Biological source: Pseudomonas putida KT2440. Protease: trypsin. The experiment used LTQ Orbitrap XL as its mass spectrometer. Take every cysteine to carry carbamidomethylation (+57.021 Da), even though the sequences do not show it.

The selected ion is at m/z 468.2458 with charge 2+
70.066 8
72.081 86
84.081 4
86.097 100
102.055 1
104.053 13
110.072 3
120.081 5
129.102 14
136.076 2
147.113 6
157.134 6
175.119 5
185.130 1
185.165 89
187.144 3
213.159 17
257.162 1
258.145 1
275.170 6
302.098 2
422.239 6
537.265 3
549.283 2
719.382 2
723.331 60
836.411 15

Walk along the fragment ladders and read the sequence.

Neutral precursor mass: 934.477 Da, from m/z 468.2458 at charge 2+.

Take water plus a proton (19.018) as the start and read the y series from the C-terminus:
y1 147.113: +128.095 = K
y2 275.170: +128.057 = Q
y3 422.239: +147.069 = F
y4 537.265: +115.026 = D
y ion 723.331: +186.066 = a gap (could be W, or A + D, or E + G, in either order)
y ion 836.411: +113.080 = L/I
From the final y ion to the full peptide (MH+): 99.07 = V

Together the steps give VL[gap 186.066]DFQK, with each open stretch written as its mass. Mass does not tell L from I, so L stands for either.

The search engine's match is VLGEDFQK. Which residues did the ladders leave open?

186.066 Da is GE, whose residues add up to 186.064.
Peptide mass: 934.476 Da (calculated).

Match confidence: 0.99
Fragment assignments: 72.081 immonium V, 84.081 immonium K-NH3, 86.097 immonium L/I, 102.055 immonium E, 120.081 immonium F, 129.102 y1-H2O, 147.113 y1, 185.165 a2, 213.159 b2, 257.162 y2-H2O, 258.145 y2-NH3, 275.170 y2, 302.098 int GED, 422.239 y3, 537.265 y4, 723.331 y6, 836.411 y7